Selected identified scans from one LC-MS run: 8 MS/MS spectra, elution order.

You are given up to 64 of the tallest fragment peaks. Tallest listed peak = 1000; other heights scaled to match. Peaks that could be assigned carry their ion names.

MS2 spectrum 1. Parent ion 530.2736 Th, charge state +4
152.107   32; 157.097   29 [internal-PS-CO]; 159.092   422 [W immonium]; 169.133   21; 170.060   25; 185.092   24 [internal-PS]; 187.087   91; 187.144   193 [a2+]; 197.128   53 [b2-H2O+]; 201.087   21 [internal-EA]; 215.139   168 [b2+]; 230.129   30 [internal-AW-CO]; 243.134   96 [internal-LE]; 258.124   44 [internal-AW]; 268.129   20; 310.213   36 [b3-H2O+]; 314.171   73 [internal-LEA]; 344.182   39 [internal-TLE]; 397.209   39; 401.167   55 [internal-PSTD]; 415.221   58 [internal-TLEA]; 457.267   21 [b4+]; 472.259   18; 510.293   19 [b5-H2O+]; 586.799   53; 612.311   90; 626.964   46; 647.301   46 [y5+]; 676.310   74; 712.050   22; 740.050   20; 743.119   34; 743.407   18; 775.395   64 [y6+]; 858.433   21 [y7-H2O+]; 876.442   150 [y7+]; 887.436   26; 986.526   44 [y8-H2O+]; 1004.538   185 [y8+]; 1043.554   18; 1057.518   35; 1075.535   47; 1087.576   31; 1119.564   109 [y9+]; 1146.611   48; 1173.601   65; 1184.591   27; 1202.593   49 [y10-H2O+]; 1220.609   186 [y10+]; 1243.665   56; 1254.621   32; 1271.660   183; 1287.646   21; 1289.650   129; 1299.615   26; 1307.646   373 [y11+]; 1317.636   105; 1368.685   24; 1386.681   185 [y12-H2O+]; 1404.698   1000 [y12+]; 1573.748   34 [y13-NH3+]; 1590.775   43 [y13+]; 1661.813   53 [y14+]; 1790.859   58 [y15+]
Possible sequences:
* LTLEAWPSTDKTKREEVD	secure
Formula: C92H148N24O33

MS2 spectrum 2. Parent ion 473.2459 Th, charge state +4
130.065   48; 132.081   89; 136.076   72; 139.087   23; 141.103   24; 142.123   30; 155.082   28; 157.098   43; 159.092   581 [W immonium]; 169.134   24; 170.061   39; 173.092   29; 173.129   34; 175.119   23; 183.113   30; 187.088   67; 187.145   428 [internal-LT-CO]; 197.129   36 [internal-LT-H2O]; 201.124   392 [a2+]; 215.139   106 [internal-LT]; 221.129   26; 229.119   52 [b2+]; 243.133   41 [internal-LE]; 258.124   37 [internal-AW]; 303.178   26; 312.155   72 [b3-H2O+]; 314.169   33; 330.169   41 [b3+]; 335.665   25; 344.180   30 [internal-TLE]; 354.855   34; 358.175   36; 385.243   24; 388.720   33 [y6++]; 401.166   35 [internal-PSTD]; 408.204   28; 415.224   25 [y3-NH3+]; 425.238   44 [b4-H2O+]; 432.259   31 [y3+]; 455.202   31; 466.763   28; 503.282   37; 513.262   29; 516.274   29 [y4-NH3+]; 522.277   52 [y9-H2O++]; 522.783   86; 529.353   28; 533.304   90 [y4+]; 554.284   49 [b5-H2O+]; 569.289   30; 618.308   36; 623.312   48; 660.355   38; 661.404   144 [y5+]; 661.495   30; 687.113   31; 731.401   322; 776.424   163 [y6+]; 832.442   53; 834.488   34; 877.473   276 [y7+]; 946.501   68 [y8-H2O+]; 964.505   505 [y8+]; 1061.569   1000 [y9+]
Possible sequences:
* DLTLEAWPSTDKTKRE	secure
Formula: C82H132N22O29

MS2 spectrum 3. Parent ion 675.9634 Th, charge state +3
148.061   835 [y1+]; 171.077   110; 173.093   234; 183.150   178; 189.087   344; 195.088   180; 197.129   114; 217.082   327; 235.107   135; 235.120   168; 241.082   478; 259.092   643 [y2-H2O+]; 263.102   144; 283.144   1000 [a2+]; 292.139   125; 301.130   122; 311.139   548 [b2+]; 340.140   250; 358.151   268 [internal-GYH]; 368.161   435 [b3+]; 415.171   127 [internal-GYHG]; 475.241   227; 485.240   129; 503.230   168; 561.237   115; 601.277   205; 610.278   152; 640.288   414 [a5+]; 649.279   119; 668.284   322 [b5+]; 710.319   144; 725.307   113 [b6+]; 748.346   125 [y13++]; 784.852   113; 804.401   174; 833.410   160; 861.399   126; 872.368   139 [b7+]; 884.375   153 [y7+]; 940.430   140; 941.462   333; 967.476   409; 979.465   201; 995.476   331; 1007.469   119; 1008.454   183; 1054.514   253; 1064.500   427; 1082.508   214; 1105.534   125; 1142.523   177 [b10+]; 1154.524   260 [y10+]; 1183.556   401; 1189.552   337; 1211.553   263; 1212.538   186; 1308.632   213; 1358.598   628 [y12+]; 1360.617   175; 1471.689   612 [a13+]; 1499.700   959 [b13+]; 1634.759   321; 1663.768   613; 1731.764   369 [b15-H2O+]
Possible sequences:
* YFGYHGFGGRPPYYSEE	secure
Formula: C97H120N22O27

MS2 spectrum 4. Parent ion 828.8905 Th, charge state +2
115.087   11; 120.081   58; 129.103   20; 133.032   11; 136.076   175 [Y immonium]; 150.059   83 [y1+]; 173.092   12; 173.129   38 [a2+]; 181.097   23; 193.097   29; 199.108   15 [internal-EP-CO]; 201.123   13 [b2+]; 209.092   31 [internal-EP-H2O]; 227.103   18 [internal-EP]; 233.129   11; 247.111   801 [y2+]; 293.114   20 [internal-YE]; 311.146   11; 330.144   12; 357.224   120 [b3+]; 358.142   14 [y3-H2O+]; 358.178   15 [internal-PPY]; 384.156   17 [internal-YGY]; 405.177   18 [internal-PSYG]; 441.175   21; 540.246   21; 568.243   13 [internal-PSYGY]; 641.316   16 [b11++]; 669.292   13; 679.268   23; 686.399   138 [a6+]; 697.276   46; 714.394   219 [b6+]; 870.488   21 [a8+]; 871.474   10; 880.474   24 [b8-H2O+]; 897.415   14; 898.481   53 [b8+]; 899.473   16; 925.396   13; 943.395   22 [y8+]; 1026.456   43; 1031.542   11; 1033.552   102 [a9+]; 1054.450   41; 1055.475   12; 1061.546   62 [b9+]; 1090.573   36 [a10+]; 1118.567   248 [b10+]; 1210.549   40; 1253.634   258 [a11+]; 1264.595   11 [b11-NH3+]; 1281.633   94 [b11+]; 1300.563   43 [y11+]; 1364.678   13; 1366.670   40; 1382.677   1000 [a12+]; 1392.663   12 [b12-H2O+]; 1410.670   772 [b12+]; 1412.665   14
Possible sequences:
* SIRPPYPSYGYEPM	secure
Formula: C77H109N17O22S

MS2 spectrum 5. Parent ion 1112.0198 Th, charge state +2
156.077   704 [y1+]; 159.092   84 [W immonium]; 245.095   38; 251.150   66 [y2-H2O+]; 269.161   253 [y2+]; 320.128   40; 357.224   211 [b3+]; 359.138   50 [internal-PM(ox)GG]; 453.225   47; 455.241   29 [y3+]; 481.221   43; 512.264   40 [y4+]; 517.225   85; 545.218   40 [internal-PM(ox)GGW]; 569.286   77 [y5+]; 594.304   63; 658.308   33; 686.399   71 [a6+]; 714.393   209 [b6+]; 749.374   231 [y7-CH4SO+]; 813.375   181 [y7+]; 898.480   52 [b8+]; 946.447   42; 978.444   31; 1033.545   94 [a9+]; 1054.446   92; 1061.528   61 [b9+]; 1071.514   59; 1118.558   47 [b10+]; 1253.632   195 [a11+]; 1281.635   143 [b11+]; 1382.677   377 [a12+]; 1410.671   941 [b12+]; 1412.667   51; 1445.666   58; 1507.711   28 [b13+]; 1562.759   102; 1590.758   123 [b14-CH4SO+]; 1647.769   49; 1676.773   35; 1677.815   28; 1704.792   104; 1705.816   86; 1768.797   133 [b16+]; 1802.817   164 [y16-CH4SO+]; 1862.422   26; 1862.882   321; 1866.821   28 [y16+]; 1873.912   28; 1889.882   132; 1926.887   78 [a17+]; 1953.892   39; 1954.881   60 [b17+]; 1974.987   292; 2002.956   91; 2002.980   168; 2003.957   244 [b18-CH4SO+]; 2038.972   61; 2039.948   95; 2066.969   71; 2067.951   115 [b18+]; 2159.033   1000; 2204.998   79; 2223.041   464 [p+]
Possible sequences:
* SIRPPYPSYGYEPM(ox)GGWLH	secure
Formula: C104H143N25O28S

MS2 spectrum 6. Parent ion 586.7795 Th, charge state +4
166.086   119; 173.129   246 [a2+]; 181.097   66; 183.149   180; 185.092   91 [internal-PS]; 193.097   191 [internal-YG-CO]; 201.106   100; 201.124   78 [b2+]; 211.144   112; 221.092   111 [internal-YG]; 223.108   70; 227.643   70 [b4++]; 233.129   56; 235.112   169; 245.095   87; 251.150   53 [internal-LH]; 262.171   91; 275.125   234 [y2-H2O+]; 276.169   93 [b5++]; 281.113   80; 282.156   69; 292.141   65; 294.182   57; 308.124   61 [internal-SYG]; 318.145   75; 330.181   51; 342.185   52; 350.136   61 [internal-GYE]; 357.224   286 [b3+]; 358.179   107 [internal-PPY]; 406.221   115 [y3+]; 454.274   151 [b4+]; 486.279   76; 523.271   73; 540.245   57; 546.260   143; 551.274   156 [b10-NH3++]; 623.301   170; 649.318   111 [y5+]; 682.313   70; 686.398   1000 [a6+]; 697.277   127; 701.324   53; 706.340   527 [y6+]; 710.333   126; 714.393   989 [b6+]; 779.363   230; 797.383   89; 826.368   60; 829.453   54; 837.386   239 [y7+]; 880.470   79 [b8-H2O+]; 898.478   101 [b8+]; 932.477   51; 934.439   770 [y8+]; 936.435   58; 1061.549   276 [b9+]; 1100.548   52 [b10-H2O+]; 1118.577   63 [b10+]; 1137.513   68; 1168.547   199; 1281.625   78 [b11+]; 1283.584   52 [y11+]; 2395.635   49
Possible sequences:
* SIRPPYPSYGYEPMGGWLHH	secure
Formula: C110H150N28O28S

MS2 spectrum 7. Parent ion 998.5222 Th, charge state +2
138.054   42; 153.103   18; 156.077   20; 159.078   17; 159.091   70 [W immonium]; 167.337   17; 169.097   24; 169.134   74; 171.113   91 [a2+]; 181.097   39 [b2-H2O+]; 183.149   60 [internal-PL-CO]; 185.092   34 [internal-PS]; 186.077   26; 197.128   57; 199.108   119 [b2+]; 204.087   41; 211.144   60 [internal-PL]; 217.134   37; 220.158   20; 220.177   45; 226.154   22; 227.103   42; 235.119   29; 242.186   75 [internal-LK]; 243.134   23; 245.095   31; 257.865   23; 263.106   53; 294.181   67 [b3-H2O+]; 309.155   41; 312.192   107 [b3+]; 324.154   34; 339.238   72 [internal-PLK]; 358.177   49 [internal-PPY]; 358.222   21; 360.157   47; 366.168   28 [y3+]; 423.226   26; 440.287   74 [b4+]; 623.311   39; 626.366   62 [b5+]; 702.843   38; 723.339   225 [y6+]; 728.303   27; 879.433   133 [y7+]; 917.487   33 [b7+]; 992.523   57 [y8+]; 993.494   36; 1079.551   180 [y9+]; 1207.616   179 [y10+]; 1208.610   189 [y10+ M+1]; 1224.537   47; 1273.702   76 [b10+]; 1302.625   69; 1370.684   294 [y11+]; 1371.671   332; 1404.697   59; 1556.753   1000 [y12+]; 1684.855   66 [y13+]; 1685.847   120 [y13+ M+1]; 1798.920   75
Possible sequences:
* TPLKWYQSIRPPYPSY	secure
Formula: C97H138N22O24

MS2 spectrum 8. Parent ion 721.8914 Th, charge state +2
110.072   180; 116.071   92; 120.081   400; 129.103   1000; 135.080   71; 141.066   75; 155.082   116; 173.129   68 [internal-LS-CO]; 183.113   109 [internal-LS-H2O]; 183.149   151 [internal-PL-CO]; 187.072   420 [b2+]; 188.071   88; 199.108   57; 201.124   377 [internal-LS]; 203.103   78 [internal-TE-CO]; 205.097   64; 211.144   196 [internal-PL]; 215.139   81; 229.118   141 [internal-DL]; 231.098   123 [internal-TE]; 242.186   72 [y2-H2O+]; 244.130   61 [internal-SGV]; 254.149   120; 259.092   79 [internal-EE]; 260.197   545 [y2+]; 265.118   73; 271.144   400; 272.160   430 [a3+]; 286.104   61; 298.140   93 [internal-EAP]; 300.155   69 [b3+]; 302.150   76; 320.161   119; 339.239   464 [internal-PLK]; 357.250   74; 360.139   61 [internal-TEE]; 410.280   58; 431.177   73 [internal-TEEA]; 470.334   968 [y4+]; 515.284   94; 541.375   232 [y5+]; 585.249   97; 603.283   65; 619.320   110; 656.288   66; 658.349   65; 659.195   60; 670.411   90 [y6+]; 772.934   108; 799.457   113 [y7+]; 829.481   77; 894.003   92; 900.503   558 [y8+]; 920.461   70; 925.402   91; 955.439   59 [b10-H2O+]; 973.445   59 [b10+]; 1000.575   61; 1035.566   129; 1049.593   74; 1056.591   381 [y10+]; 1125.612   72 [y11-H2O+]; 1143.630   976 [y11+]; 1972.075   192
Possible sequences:
* ADLSGVTEEAPLKL	secure
Formula: C63H107N15O23

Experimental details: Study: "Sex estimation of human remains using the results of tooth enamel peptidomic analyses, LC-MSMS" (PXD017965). The sample comes from Homo sapiens. The study tests whether LC-MS/MS peptidomics of tooth enamel can estimate the sex of human remains by detecting X- and Y-chromosome amelogenin peptides. Teeth from 23 individuals of different archaeological age, preservation state and tooth generation (deciduous and permanent) were acid-etched and analysed. Two teeth were etched three times in succession; the others were etched once. Sample conditions: material: tooth enamel (archaeological remains). There was no protease digestion in this experiment. What were the spectra measured on? Q Exactive.